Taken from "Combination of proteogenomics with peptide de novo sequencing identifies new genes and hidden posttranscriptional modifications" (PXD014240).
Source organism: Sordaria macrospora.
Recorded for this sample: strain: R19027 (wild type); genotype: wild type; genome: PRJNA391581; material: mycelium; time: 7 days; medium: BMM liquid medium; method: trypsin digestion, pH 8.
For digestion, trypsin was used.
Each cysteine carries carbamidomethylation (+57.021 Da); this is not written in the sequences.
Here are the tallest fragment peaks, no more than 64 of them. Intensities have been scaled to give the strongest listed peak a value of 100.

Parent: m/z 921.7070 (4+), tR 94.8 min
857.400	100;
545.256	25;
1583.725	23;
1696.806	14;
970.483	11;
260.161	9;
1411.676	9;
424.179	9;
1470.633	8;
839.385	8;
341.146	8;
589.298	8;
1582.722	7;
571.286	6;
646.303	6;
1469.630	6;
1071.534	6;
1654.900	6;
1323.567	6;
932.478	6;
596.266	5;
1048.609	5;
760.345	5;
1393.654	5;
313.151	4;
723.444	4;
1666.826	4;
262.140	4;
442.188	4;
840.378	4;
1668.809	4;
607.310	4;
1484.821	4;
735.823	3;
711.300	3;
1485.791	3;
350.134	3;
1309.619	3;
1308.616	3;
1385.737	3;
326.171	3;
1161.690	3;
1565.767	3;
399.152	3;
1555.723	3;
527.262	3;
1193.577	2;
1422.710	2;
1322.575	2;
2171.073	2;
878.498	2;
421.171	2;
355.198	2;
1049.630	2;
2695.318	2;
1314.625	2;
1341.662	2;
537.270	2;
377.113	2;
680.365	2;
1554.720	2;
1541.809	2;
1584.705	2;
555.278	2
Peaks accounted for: 262.140 = y2 +DK; 545.256 = y5 +PAD; 646.303 = y6 +T; 760.345 = y7 +N; 857.400 = y8 +P; 970.483 = y9 +L; 1071.534 = y10 +T; 1314.625 = y12 +DQ; 1411.676 = y13 +P; 607.310 = b6; 932.478 = b9 +PID; 1385.737 = b13; 1484.821 = b14 +V; 1541.809 = b15 +G; 1654.900 = b16 +I; 839.385 = y8-H2O; 840.378 = y8-NH3; 527.262 = y10-H2O++; 1393.654 = y13-H2O; 355.198 = b4-H2O; 589.298 = b6-H2O; 313.151 = int PNT; 326.171 = int PID; 341.146 = int PDQ; 377.113 = int CDT; 399.152 = int PADD; 555.278 = int PDQTL; 596.266 = int PNTPAD; 680.365 = int PIDPEK
First choice: IGTTSFPIDPEKVVGIIECDTPDQTLPNTPADDK 0.90
Modifications: only the fixed ones
Chemical formula: C160H255N39O58S
Calculated monoisotopic mass: 3682.7924 Da
Precursor error: +1.8 ppm
Bonds covered: 15 of 33
From protein: Acetyl-CoA hydrolase (SMACR_09176, A0A8S8ZFY2)
Species: Sordaria macrospora
Observed mass: 3682.799 Da
Residues whose order the peaks leave open: I1-F6, P7-D9, P10-V13, I17-T21, D23-Q24, P30-D32, D33-K34